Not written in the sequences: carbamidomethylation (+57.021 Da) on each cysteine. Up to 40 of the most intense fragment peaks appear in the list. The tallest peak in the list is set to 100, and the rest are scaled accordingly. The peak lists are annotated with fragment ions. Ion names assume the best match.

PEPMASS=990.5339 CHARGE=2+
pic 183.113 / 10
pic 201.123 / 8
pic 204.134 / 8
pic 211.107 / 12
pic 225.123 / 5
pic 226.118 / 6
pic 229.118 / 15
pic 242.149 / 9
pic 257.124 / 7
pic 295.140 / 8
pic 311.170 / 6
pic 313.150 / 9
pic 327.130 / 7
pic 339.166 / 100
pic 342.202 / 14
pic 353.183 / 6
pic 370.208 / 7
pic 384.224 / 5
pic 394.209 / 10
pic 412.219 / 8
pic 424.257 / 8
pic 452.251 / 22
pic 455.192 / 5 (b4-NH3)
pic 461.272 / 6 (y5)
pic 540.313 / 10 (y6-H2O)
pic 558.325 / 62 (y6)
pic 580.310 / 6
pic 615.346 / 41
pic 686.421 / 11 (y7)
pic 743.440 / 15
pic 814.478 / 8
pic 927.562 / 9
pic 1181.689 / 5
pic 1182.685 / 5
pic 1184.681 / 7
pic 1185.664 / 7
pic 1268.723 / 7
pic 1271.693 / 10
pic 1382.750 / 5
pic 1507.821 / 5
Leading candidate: PVQM[Oxidation]QQPGAELVKPGASVK [0.50]; alternatively PVQMQQP[Oxidation]GAELVKPGASVK [0.05]; alternatively something unlisted [0.45]
The doubt is over which residue is modified.
Measured neutral mass: 1979.053 Da

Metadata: The protease here was trypsin. How were the spectra acquired? On Q Exactive, using HCD.